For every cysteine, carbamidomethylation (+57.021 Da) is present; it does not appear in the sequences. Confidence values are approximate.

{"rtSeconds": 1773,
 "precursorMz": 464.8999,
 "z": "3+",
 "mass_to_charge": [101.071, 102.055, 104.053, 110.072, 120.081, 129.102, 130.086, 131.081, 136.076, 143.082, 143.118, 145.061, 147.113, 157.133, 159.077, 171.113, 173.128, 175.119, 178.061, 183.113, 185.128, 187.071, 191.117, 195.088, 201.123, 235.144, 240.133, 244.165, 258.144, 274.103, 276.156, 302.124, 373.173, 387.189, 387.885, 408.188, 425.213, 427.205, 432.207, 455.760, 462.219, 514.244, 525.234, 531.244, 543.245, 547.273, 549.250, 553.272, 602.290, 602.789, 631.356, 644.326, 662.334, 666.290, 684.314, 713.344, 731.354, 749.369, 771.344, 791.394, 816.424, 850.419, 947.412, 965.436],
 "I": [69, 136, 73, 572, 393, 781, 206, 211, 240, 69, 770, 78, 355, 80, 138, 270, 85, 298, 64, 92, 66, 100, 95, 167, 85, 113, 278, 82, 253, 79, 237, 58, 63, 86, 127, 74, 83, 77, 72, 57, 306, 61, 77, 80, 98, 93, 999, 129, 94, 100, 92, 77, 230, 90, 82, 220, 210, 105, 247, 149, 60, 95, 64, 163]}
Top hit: AVEKDTSLSGEEK - 99%
Mods: none | Chemical formula: C57H97N15O25 | Theoretical neutral mass: 1391.6780 Da | Error: -0.1 ppm | Intensity explained: 58% | Protein match: Transmembrane and coiled-coil domain-containing protein 3 (Tmco3, Q8BH01) | Protein positions: 77-89 | Species: Mus musculus | Residues the ladder does not order: A1-V2, G10-E11
Peaks accounted for:
| m/z | ion |
|---|---|
| 102.06 | E immonium |
| 129.10 | y1-H2O |
| 130.09 | y1-NH3 |
| 143.12 | a2 |
| 145.06 | SG internal |
| 147.11 | y1 |
| 171.11 | b2 |
| 173.13 | SL-CO internal |
| 183.11 | SL-H2O internal |
| 187.07 | GE internal |
| 201.12 | SL internal |
| 258.14 | y2-H2O |
| 274.10 | SGE internal |
| 276.16 | y2 |
| 373.17 | EKD internal |
| 387.19 | y3-H2O |
| 432.21 | KDTS internal |
| 462.22 | y4 |
| 531.24 | y5-H2O |
| 547.27 | y10(2+) |
| 549.25 | y5 |
| 602.79 | y11-H2O(2+) |
| 644.33 | b6 |
| 662.33 | y6 |
| 713.34 | b7-H2O |
| 731.35 | b7 |
| 749.37 | y7 |
| 850.42 | y8 |
| 965.44 | y9 |
Probably mixed in: SASMQYSR, 2+, precursor 465.21. Ions: b2 159.08, y1 175.12, y3 425.21, y4 553.27, y5 684.31, y6 771.34

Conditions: Sample from Mus musculus. Conditions of this sample: genotype: wild type; material: intestine; extract: integral membrane fraction (carbonate-extracted); time: adult. Proteins were digested with trypsin.